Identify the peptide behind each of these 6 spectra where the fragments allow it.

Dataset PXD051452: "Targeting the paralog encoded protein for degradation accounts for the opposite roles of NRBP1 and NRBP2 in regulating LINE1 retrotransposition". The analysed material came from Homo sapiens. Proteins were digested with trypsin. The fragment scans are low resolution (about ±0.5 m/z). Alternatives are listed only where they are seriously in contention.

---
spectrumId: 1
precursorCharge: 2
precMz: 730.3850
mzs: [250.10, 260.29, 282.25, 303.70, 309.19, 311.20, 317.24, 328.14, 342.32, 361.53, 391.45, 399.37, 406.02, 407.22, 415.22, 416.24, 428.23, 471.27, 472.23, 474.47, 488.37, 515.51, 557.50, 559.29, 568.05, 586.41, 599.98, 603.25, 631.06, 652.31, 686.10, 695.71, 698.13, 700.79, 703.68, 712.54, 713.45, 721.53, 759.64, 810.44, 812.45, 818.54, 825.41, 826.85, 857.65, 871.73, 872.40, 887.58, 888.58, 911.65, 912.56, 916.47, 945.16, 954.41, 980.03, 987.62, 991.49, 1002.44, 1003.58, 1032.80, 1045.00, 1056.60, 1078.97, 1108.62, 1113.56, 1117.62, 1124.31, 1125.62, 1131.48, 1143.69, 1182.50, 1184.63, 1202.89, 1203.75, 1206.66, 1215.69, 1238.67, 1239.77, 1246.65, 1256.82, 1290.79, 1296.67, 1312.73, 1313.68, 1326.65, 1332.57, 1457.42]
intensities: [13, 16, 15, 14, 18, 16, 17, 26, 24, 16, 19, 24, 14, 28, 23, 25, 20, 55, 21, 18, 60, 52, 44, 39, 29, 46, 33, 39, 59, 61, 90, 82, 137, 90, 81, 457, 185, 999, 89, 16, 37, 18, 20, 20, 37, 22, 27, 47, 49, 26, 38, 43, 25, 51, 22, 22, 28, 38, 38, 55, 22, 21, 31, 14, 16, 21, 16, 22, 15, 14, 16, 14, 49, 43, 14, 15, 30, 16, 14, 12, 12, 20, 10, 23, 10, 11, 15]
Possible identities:
1) (+42.01)-NTSEVKEDVVLGK	highly likely, 85%
2) anything else	less likely, 15%
Observed mass: 1458.755 Da
Marked peaks: 328.14 = b_3-NH3+ | 399.37 = y_4-NH3+ | 515.51 = y_5+ | 721.53 = p-H2O++ | 759.64 = y_7+ | 812.45 = b_7-H2O+ | 887.58 = y_8+ | 1125.62 = b_10-H2O+ | 1202.89 = y_11+ | 1203.75 = y_11+ isotope | 1238.67 = b_11-H2O+ | 1313.68 = b_12+

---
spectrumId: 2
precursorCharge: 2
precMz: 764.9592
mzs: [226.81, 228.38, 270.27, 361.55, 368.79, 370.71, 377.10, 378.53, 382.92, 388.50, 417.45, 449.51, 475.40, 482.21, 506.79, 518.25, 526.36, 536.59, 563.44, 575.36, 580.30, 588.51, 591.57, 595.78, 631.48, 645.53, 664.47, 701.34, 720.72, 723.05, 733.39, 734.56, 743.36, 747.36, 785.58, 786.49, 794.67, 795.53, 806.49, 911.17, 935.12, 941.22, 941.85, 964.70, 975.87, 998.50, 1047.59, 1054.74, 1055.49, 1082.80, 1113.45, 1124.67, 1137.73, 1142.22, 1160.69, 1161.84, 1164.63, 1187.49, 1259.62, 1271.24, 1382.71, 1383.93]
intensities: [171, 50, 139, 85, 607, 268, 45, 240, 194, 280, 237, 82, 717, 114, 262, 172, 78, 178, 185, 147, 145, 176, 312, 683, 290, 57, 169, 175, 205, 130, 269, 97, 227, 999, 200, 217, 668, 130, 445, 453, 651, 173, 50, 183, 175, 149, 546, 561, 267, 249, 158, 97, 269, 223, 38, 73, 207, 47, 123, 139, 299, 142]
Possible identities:
1) (+42.01)-INVLLQAFISQLK	highly likely, 90%
Observed mass: 1527.904 Da
Marked peaks: 270.27 = b_2+ | 388.50 = y_3+ | 475.40 = y_4+ | 482.21 = b_4+ | 588.51 = y_5+ | 794.67 = b_7+ | 795.53 = b_7+ isotope | 806.49 = y_7+ | 941.85 = b_8+ | 1047.59 = y_9+ | 1054.74 = b_9+ | 1124.67 = b_10-NH3+ | 1160.69 = y_10+ | 1259.62 = y_11+ | 1382.71 = b_12+

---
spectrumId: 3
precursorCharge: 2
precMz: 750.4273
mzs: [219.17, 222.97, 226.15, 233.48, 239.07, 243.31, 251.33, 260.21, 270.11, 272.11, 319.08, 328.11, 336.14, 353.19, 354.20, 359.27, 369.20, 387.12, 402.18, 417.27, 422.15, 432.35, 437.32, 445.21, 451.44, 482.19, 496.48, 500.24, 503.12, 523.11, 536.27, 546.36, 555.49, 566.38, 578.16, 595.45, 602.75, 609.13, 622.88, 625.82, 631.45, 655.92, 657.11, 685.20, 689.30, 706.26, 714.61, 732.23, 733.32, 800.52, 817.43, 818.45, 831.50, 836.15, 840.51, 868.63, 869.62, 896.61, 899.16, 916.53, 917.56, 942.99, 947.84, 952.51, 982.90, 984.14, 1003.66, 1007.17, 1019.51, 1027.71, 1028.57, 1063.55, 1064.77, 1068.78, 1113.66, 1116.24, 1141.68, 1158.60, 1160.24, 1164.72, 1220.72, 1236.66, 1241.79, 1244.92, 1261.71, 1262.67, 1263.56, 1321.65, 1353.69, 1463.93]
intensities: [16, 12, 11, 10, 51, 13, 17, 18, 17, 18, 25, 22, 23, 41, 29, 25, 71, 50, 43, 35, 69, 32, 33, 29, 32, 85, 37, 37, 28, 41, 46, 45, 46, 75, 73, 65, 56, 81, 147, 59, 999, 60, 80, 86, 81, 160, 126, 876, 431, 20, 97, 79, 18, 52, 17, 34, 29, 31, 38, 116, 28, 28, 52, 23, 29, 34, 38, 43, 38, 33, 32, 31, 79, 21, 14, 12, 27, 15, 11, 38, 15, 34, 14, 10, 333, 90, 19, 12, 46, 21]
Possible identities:
1) (+26.02)-VIPTFVTENNVIK	highly likely, 85%
2) anything else	less likely, 15%
Observed mass: 1498.840 Da
Marked peaks: 239.07 = b_2+ | 260.21 = y_2+ | 336.14 = b_3+ | 359.27 = y_3+ | 437.32 = b_4+ | 566.38 = b_5-H2O+ | 631.45 = y_11++ | 817.43 = y_7+ | 916.53 = y_8+ | 917.56 = y_8+ isotope | 1027.71 = b_9+ | 1063.55 = y_9+ | 1141.68 = b_10+ | 1164.72 = y_10+ | 1261.71 = y_11+ | 1262.67 = y_11+ isotope | 1353.69 = b_12+

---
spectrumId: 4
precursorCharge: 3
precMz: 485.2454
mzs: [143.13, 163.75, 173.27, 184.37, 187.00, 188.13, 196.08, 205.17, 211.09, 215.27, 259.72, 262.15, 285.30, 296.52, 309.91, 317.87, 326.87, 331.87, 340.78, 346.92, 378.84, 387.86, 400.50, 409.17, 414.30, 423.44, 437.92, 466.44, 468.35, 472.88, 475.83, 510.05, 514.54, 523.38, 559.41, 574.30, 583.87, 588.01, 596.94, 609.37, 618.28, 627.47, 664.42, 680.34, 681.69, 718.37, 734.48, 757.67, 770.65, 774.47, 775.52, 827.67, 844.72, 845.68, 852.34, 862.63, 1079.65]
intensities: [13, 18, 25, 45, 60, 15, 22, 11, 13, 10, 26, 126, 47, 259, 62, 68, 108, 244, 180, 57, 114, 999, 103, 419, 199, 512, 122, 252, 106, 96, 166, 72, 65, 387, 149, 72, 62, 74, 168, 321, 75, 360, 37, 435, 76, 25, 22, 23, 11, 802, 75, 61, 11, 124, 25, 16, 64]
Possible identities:
1) SGHTLLAFW(+31.99)FSR	about even, 40%
2) anything else	about even, 60%
Observed mass: 1452.714 Da
Marked peaks: 262.15 = y_2+ | 296.52 = b_6-H2O++ | 331.87 = b_7-H2O++ | 340.78 = b_7++ | 387.86 = y_5++ | 409.17 = y_3+ | 414.30 = b_8++ or y_6-H2O++ | 423.44 = y_6++ | 468.35 = a_5+ | 523.38 = b_9++ | 588.01 = b_10-H2O++ | 596.94 = b_10++ | 609.37 = b_6+ | 627.47 = y_4+ | 680.34 = b_7+ | 774.47 = y_5+ | 775.52 = y_5+ isotope | 827.67 = b_8+

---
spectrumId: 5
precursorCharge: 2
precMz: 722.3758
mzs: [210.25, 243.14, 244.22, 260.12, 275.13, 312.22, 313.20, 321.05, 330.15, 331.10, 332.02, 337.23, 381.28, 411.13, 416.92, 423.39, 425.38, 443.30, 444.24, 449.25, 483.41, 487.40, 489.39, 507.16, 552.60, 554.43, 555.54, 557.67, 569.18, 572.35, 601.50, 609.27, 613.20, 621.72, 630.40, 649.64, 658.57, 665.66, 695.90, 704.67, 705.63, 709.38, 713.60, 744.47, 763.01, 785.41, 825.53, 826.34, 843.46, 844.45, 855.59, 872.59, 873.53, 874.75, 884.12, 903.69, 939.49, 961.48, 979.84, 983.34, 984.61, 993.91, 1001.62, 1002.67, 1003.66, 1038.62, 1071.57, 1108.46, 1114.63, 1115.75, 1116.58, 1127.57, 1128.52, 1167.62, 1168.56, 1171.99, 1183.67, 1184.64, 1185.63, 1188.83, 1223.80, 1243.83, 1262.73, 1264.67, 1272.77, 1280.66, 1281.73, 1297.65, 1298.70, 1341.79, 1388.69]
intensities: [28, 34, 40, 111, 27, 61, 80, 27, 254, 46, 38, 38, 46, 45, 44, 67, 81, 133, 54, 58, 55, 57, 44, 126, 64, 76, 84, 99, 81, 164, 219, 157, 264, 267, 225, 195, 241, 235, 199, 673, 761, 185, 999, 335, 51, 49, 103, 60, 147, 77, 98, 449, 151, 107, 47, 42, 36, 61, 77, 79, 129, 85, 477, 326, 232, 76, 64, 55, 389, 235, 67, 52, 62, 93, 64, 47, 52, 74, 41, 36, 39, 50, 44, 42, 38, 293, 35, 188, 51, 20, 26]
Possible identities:
1) NSQLEQE(+14.02)NNLLK	highly likely, 90%
Observed mass: 1442.737 Da
Marked peaks: 243.14 = y_2-NH3+ | 260.12 = y_2+ | 312.22 = b_3-H2O+ | 313.20 = b_3-NH3+ | 330.15 = b_3+ | 425.38 = b_4-H2O+ | 443.30 = b_4+ | 444.24 = b_4+ isotope | 487.40 = y_4+ | 554.43 = b_5-H2O+ | 572.35 = b_5+ | 601.50 = y_5+ | 665.66 = y_11++ | 713.60 = p-H2O++ | 744.47 = y_6+ | 825.53 = b_7-H2O+ | 843.46 = b_7+ | 844.45 = b_7+ isotope | 855.59 = y_7-NH3+ | 872.59 = y_7+ | 873.53 = y_7+ isotope | 939.49 = b_8-H2O+ | 984.61 = y_8-NH3+ | 1001.62 = y_8+ | 1002.67 = y_8+ isotope | 1071.57 = b_9+ | 1114.63 = y_9+ | 1115.75 = y_9+ isotope | 1167.62 = b_10-NH3+ | 1168.56 = b_10-NH3+ isotope | 1184.64 = b_10+ | 1185.63 = b_10+ isotope | 1280.66 = b_11-NH3+ | 1281.73 = b_11-NH3+ isotope | 1297.65 = b_11+ | 1298.70 = b_11+ isotope

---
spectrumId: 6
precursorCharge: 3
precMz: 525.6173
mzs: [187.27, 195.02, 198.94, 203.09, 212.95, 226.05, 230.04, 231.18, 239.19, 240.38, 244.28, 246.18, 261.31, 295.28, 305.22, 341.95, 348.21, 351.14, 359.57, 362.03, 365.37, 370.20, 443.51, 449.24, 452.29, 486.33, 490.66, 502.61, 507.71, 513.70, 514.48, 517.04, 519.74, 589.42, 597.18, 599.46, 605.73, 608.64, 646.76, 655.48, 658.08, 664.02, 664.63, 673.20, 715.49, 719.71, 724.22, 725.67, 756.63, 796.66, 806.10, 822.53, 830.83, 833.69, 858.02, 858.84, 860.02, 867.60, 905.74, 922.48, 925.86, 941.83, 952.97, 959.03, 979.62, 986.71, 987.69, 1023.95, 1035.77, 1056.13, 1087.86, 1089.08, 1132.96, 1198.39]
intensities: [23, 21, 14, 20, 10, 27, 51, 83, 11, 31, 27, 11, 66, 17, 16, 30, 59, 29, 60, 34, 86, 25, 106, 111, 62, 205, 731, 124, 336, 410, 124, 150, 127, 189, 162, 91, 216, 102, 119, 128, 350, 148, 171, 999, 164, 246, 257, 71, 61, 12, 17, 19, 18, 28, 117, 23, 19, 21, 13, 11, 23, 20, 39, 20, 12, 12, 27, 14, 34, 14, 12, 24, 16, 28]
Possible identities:
1) TQ(+0.98)EKEQIKTLNNK	about even, 50%
2) TQEKEQ(+0.98)IKTLNNK	about even, 40%
The fragments leave the site open.
Observed mass: 1573.830 Da
Marked peaks for the first candidate: 231.18 = b_2+ | 261.31 = y_2+ | 359.57 = y_6++ | 449.24 = y_11+++ | 519.74 = p-H2O+++ | 589.42 = y_5+ | 599.46 = y_10-H2O++ or b_5-H2O+ | 608.64 = y_10++ | 658.08 = b_11++ | 664.02 = y_11-H2O++ | 673.20 = y_11++